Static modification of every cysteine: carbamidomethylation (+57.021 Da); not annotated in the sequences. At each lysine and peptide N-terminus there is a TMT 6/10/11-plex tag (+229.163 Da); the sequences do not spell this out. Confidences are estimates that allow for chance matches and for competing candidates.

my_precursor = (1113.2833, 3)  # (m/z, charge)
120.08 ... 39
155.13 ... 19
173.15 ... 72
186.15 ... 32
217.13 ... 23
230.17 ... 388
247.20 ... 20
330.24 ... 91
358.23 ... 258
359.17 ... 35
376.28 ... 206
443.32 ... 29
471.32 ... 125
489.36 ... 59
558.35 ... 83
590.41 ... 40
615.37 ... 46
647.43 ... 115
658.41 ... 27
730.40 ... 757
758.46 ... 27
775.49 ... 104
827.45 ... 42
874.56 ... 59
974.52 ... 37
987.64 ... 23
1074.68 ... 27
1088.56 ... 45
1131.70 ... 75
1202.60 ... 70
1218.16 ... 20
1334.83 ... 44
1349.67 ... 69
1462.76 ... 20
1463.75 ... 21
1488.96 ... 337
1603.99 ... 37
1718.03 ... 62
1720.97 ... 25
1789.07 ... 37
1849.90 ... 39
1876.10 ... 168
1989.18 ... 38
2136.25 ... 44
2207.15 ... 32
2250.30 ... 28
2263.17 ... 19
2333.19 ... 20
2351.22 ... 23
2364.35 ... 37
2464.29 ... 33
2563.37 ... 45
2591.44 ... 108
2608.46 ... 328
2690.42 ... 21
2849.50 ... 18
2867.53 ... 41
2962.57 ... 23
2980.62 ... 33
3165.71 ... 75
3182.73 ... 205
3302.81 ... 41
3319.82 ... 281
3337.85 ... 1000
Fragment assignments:
| m/z | ion |
|---|---|
| 376.28 | y1 +K |
| 489.36 | y2 +I |
| 590.41 | y3 +T |
| 647.43 | y4 +G |
| 775.49 | y5 +Q |
| 874.56 | y6 +V |
| 987.64 | y7 +L |
| 1074.68 | y8 +S |
| 1131.70 | y9 +G |
| 1488.96 | y10 +K |
| 1603.99 | y11 +D |
| 1718.03 | y12 +N |
| 1789.07 | y13 +A |
| 1876.10 | y14 +S |
| 1989.18 | y15 +I |
| 2136.25 | y16 +F |
| 2250.30 | y17 +N |
| 2364.35 | y18 +N |
| 2608.46 | y20 +PF |
| 2867.53 | y23 +SGD |
| 2980.62 | y24 +L |
| 358.23 | b1 +Q |
| 471.32 | b2 +L |
| 558.35 | b3 +S |
| 615.37 | b4 +G |
| 730.40 | b5 +D |
| 827.45 | b6 +P |
| 974.52 | b7 +F |
| 1088.56 | b8 +N |
| 1202.60 | b9 +N |
| 1349.67 | b10 +F |
| 1462.76 | b11 +I |
| 1849.90 | b15 |
| 2207.15 | b16 +K |
| 2351.22 | b18 +GS |
| 2464.29 | b19 +L |
| 2563.37 | b20 +V |
| 2849.50 | b23 +QGT |
| 2962.57 | b24 +I |
| 758.46 | y5-NH3 |
| 2591.44 | y20-NH3 |
| 2333.19 | b18-H2O |
| 330.24 | a1 |
| 443.32 | a2 |
| 3337.85 | precursor |
| 359.17 | int PFN |
| 120.08 | F immonium |
| 230.17 | cleaved tag |
Candidate peptides:
- QLSGDPFNNFISANDKGSLVQGTIK | very strong
PTMs: only the fixed ones; Error: -0.2 ppm; Explained intensity: 85%; Backbone bonds with an ion: 24 of 24; Observed mass: 3336.828 Da; Residues whose order the peaks leave open: none

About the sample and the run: The specimen is from Cupriavidus necator H16. The sample: strain: H16; material: cells. The protease used was trypsin. Note that the instrument was Q Exactive. Fragments with a clear isotope pattern were recalculated as singly charged ions.